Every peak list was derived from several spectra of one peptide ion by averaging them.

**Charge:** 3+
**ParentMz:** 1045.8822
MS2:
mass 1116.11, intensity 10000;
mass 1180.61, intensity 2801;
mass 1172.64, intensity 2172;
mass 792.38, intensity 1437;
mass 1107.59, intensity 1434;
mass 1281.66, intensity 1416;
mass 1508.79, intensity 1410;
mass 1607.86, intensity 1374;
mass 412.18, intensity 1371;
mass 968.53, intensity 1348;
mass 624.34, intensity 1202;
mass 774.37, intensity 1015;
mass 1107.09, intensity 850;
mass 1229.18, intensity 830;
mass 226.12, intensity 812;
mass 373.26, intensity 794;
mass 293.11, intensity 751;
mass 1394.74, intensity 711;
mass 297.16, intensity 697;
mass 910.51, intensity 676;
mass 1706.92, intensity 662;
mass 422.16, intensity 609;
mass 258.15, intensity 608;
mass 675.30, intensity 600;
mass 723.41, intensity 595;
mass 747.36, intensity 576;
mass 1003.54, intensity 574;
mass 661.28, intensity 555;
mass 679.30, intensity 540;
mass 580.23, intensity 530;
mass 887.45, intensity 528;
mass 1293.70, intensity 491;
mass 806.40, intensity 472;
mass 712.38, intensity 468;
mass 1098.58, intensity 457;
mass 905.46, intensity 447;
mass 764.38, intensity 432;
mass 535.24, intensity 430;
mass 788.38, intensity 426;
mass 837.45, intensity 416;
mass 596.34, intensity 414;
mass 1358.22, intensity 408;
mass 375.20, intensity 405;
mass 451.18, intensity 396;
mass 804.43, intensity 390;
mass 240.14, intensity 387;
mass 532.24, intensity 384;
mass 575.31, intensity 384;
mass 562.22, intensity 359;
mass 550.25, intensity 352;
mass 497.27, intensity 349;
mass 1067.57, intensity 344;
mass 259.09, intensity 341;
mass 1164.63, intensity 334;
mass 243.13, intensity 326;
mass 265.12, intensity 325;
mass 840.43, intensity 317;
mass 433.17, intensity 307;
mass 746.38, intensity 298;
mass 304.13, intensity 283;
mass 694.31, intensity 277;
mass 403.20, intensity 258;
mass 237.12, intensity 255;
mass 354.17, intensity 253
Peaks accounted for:
373.26 y3 +VVR
575.31 y5 +SD
712.38 y6 +H
840.43 y7 +Q
968.53 y8 +K
1180.61 y10 +PD
1281.66 y11 +T
1394.74 y12 +L
1508.79 y13 +N
1607.86 y14 +V
804.43 y14^2
1706.92 y15 +V
910.51 y16^2 +L
1003.54 y18^2 +AD
1067.57 y19^2 +Q
1116.11 y20^2 +P
1172.64 y21^2 +I
1229.18 y22^2 +L
1293.70 y23^2 +E
1358.22 y24^2 +E
258.15 b3 +VGT
550.25 b5 +YE
679.30 b6 +E
792.38 b7 +L
905.46 b8 +I
1107.09 y20-H2O^2
1107.59 y20-NH3^2
240.14 b3-H2O
403.20 b4-H2O
532.24 b5-H2O
661.28 b6-H2O
774.37 b7-H2O
887.45 b8-H2O
764.38 a7
226.12 int(PQ)
237.12 int(TY-CO)
243.13 int(EL)
259.09 int(EE)
265.12 int(TY)
293.11 int(YE)
297.16 int(PQA)
412.18 int(PQAD)
422.16 int(YEE)
451.18 int(GTYE)
535.24 int(YEEL)
624.34 int(PQADLV)
Rank 1: VGTYEELIPQADLVVNLTPDKQHSDVVR (prob. 0.99)
Modifications: none; Molecular formula: C138H223N37O46; Calculated mass: 3134.6248 Da; Share of listed intensity explained: 86%; Order not fixed by the main ion series: V1-T3, A11-D12, P19-D20, S24-D25, V26-R28

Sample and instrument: The sample analysed here came from Escherichia coli. How were the ions fragmented? By HCD.